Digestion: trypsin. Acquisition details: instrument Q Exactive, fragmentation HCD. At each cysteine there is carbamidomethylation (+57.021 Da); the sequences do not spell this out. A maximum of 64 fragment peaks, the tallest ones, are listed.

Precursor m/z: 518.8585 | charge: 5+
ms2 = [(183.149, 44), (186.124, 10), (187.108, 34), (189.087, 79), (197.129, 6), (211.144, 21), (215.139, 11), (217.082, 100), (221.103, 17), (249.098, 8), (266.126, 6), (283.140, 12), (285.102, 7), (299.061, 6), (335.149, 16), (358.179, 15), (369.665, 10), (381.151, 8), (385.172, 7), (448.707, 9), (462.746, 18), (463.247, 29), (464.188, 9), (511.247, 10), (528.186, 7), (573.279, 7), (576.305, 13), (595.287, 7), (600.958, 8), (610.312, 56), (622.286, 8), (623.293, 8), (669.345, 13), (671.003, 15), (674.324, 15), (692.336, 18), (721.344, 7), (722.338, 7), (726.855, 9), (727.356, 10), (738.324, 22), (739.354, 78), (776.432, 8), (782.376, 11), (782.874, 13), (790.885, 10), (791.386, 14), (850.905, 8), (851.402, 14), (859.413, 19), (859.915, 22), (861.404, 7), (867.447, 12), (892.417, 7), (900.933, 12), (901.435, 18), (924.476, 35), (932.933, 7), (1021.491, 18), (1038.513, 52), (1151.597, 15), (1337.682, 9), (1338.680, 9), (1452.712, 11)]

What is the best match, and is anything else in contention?
SVSELPIM[Oxidation]HQDWLNGKEFKCR
Confidence: firm

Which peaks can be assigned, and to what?
y_2	335.15
y_3	463.25
y_4	610.31
y_5	739.35
y_6	867.45
y_7	924.48
y_7++	462.75
y_8	1038.51
y_9	1151.60
y_9++	576.31
y_10	1337.68
y_10++	669.35
y_11	1452.71
y_11++	726.86
y_12++	790.89
y_13++	859.41
y_13+++	573.28
y_14++	932.93
y_14+++	622.29
y_16+++	692.34
b_2	187.11
y_5-H2O	721.34
y_5-NH3	722.34
y_8-NH3	1021.49
y_8-NH3++	511.25
y_12-NH3++	782.38
y_13-NH3++	850.91
y_14-CH4SO++	900.93
b_4-H2O	385.17
int. LP-CO	183.15
int. GK	186.12
int. SE-CO	189.09
int. LP	211.14
int. SE	217.08
int. HQ	266.13
int. M[Oxidation]H	285.10
int. PIM[Oxidation]	358.18
int. HQD	381.15
int. M[Oxidation]HQD	528.19
int. PIM[Oxidation]HQ	623.29
int. PIM[Oxidation]HQD	738.32
y_11++ 13C	727.36
y_12-NH3++ 13C	782.87
y_12++ 13C	791.39
y_13-NH3++ 13C	851.40
y_13++ 13C	859.92
y_14-CH4SO++ 13C	901.44
y_10 13C	1338.68

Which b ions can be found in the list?
b2.

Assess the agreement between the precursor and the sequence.
Theoretical m/z = 518.8566, thus error = +3.6 ppm.

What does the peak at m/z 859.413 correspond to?
That's y_13++ at m/z 859.413, in other words the last 13 residues (HQDWLNGKEFKCR), charge 2+.